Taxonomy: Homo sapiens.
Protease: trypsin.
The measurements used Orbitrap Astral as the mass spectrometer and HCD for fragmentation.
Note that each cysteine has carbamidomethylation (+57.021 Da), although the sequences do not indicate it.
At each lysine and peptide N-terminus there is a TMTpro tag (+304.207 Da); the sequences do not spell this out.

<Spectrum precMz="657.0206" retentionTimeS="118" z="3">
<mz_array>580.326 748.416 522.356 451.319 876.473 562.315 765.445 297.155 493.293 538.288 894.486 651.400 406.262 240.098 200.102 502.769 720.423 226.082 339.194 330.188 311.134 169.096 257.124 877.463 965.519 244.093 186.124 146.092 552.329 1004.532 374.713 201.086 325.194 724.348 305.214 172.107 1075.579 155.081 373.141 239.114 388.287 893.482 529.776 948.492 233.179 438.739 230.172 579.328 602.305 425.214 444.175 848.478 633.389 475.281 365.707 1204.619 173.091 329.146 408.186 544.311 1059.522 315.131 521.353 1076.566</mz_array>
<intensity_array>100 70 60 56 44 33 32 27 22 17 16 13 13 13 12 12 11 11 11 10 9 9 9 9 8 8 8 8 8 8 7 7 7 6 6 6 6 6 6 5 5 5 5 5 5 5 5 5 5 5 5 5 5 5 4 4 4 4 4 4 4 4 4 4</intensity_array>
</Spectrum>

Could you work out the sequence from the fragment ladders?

The precursor's neutral mass is 1968.040 Da, given m/z 657.0206 and charge 3+.

Starting from water plus a proton (19.018), the y series reads from the C-terminus:
y1 451.319: +432.301 = K(+304.21)
y2 522.356: +71.037 = A
y3 651.400: +129.044 = E
y4 765.445: +114.045 = N
y5 894.486: +129.041 = E
y6 965.519: +71.033 = A
Remainder from the last y ion to MH+: 1003.53 = a gap (residues unknown)

For the b series, read from the N-terminus and start from a proton (1.007):
b1 406.262: +405.255 = T with the terminal +304.21
b2 493.293: +87.031 = S
b3 580.326: +87.033 = S
b5 748.416: +168.090 = a gap, perhaps A + P
b6 876.473: +128.057 = Q
b7 1004.532: +128.059 = Q
b8 1075.579: +71.047 = A
b9 1204.619: +129.040 = E

What the steps support is TSS<gap 168.090>QQAENEAK; they leave the rest open.

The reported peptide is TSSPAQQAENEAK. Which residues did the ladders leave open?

- PA: calculated 168.090, observed 168.090
Calculated mass 1968.041 Da; observed 1968.040 Da.

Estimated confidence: confident, 99%
Fragment annotation:
ion	m/z
PA internal	169.096
AQ-CO internal	172.107
AE-CO internal	173.091
AQ internal	200.102
AE internal	201.086
EN-H2O internal	226.082
EN internal	244.093
QQ internal	257.124
PAQ internal	297.155
intact tag	305.214
QAE-H2O internal	311.134
AEN internal	315.131
QAE internal	329.146
y(4)-NH3²⁺	374.713
b(1)	406.262
PAQQ internal	425.214
y(5)-H2O²⁺	438.739
AENE internal	444.175
y(1)	451.319
b(2)-H2O	475.281
b(2)	493.293
y(2)	522.356
y(7)-H2O²⁺	538.288
a(3)	552.329
b(3)-H2O	562.315
b(3)	580.326
y(3)-H2O	633.389
y(3)	651.400
a(5)	720.423
b(5)	748.416
y(4)	765.445
a(6)	848.478
b(6)	876.473
y(5)-NH3	877.463
y(5)	894.486
y(6)-NH3	948.492
y(6)	965.519
b(7)	1004.532
b(8)	1075.579
y(7)-NH3	1076.566
b(9)	1204.619